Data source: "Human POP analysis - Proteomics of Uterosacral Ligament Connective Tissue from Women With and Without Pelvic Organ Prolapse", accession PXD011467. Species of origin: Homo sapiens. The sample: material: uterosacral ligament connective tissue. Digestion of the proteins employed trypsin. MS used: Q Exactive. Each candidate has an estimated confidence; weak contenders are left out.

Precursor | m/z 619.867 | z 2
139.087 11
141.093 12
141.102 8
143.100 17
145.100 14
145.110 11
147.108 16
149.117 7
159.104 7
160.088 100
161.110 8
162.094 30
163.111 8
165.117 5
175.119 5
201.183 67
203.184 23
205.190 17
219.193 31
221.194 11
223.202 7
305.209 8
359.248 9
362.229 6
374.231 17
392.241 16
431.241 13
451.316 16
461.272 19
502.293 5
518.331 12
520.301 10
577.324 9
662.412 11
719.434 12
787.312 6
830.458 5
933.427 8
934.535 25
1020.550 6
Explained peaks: {"y_1 +K(+304.21)": 451.316, "y_4 +PGG": 662.412, "y_5 +G": 719.434, "b_1 +(+304.21)-S": 392.241, "b_2 +Q": 520.301, "b_3 +G": 577.324, "y_6-NH3": 830.458, "b_2-H2O": 502.293, "cleaved tag": 305.209}
Top candidate: (+304.21)-SQGPGGK(+304.21), 90%
Modified residues: an iTRAQ 8-plex tag on the N-terminus and an iTRAQ 8-plex tag on K7; Calculated mass: 1237.7240 Da; Cleavages seen: 4 of 6; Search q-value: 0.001; Measured neutral mass: 1237.719 Da; Stretches of unproven order: P4-G6